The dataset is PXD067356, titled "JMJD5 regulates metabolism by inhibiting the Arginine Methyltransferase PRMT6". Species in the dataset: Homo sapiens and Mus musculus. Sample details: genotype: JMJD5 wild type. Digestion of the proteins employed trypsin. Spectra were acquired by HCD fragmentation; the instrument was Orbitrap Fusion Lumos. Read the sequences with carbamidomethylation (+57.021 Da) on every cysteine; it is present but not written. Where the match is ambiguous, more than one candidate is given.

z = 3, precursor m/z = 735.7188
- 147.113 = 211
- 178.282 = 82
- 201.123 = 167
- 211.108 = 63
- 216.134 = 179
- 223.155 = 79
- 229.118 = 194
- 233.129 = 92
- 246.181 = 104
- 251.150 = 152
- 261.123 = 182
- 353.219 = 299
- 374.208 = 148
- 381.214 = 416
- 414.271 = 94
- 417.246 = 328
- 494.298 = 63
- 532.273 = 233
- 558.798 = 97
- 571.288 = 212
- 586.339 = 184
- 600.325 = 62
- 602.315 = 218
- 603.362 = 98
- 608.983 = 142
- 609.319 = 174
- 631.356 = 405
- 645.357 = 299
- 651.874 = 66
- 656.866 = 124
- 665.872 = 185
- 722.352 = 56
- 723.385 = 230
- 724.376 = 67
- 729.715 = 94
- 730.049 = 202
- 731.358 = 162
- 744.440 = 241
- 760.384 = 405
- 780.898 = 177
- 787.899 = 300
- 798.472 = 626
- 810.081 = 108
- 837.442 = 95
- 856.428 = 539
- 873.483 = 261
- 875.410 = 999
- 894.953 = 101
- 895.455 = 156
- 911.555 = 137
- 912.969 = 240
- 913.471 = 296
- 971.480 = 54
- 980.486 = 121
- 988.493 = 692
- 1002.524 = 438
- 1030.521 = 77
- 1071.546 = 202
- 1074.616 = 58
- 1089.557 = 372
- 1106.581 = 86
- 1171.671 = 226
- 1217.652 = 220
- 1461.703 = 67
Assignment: LN(-nh3)GILHIEESKIDDIDGNVK
Confidence in the match: more likely than not
Fragment matches:
147.113 y1
201.123 int. ID-28
211.108 b2
216.134 int. SK
223.155 int. LH-28
229.118 int. ID
246.181 y2
251.150 int. LH
353.219 a4
381.214 b4
417.246 y4
494.298 b5
532.273 y5
558.798 y10^2+
600.325 b11-18^2+
602.315 y11^2+
603.362 a6
631.356 b6
645.357 y6
656.866 b12-18^2+
665.872 b12^2+
722.352 y13-18^2+
723.385 b13^2+
729.715 p-18^3+
730.049 p-17^3+
731.358 y13^2+
744.440 b7
760.384 y7
780.898 b14^2+
787.899 y14^2+
837.442 b15^2+
856.428 y15^2+
873.483 b8
875.410 y8
894.953 b16^2+
895.455 b16^2+ isotope
912.969 y16^2+
913.471 y16^2+ isotope
980.486 b18^2+
988.493 y9
1002.524 b9
1071.546 b10-18
1089.557 b10
1217.652 b11
1461.703 y13